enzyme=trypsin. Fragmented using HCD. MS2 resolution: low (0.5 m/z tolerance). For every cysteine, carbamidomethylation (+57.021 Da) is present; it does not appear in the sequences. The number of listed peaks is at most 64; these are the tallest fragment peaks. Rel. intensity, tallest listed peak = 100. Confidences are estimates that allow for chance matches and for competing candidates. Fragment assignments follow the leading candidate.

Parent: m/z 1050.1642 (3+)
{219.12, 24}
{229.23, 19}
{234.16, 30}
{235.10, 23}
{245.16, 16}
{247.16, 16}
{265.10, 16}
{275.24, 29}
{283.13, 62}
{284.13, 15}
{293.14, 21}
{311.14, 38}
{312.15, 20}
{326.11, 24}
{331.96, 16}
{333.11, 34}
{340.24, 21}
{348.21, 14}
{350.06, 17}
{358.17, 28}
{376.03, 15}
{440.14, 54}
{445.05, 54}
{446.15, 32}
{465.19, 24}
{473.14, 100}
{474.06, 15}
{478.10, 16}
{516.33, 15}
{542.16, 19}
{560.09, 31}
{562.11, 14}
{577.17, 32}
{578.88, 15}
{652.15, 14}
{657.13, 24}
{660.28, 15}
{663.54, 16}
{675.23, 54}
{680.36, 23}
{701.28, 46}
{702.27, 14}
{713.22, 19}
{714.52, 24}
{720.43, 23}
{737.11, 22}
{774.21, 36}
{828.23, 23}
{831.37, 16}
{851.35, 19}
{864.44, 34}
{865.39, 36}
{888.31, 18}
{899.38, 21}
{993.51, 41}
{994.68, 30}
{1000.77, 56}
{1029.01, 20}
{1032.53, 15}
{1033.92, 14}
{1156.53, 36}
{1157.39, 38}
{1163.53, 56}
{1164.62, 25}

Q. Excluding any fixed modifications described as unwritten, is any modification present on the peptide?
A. Yes; oxidation on M1.

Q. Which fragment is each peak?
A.
y2	275.24
y4	516.33
y6	701.28
y7	864.44
y8	993.51
y9	1156.53
y9^2	578.88
y10^2	660.28
b2	311.14
b3	440.14
b11^2	680.36
b12^2	737.11
b14^2	851.35
b2-H2O	293.14
b5-H2O	652.15
a2	283.13
y6+i	702.27
y8+i	994.68

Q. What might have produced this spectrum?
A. M(ox)YETEGFKLEDILDEYYEYGQQIKK
Certainty: 99%

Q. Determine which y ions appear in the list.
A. y2, y4, y6, y7, y8, y9 and y10.